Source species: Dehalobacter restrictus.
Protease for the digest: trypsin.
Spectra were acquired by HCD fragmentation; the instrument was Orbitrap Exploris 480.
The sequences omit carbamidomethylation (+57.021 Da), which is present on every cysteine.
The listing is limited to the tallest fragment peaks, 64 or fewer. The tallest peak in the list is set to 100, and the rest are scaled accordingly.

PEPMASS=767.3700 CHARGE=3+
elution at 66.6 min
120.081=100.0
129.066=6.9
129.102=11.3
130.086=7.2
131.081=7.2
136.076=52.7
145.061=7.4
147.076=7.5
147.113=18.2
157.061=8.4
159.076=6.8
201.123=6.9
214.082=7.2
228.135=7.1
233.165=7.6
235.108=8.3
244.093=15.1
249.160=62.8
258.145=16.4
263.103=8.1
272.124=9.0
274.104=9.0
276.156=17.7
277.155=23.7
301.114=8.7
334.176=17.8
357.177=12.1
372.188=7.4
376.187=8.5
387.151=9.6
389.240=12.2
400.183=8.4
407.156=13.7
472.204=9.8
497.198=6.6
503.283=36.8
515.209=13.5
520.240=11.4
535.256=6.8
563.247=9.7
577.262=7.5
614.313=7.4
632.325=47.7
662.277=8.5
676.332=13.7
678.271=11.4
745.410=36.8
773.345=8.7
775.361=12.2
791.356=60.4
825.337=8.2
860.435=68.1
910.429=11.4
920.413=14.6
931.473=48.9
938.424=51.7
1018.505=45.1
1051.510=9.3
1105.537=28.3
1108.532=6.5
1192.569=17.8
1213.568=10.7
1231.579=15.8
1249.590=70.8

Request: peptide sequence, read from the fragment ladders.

A precursor at m/z 767.3700 with charge 3+ means a neutral mass of 2299.088 Da.

y ladder, starting at 19.018 for water plus a proton, read from the C-terminus:
y1 147.113: +128.095 = K
y2 276.156: +129.043 = E
y3 389.240: +113.084 = L/I
y4 503.283: +114.043 = N
y5 632.325: +129.042 = E
y6 745.410: +113.085 = L/I
y7 860.435: +115.025 = D
y8 931.473: +71.038 = A
y9 1018.505: +87.032 = S
y10 1105.537: +87.032 = S
y11 1192.569: +87.032 = S
y12 1249.590: +57.021 = G
From the end of the y ladder to the whole peptide (MH+): 1050.51 = an unresolved gap

With a proton (1.007) as the starting point, the b ladder from the N-terminus reads:
b2 277.155: +276.148 = perhaps L/I + Y (order unknown)
b3 334.176: +57.021 = G
b? 520.240: +186.064 = perhaps W, or A + D, or E + G (order unknown)
b? 577.262: +57.022 = G
b? 676.332: +99.070 = V
b? 791.356: +115.024 = D
b? 938.424: +147.068 = F
b? 1051.510: +113.086 = L/I
b? 1108.532: +57.022 = G

The steps fix <gap 276.148>G<gap 186.064>GVDFLGSSSADLENLEK, where a mass stands for residues that they leave open. L is written for L/I.

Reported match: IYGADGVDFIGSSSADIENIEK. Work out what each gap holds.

Gap 276.148 -> IY (276.147)
Gap 186.064 -> AD (186.064)
Peptide mass: 2299.086 Da (calculated).

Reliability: 99%
Peak identities:
120.081,imm(F)
1249.590,y(12)
860.435,y(7)
249.160,a(2)
791.356,b(8)
136.076,imm(Y)
938.424,b(9)
931.473,y(8)
632.325,y(5)
1018.505,y(9)
503.283,y(4)
745.410,y(6)
1105.537,y(10)
277.155,b(2)
147.113,y(1)
334.176,b(3)
1192.569,y(11)
276.156,y(2)
258.145,y(2)-H2O
1231.579,y(12)-H2O
244.093,internal EN
920.413,b(9)-H2O
407.156,internal YGAD
676.332,b(7)
389.240,y(3)
357.177,internal IEN
910.429,a(9)
520.240,b(5)
129.102,y(1)-H2O
472.204,internal DIEN
387.151,internal DGVD
1051.510,b(10)
274.104,internal SAD
272.124,internal DGV
301.114,internal GADG
773.345,b(8)-H2O
376.187,internal DFI
235.108,internal DF-CO
263.103,internal DF
577.262,b(6)
145.061,internal GS
614.313,y(5)-H2O
131.081,internal SA-CO
130.086,y(1)-NH3
228.135,internal NI
129.066,internal GA
159.076,internal SA
1108.532,b(11)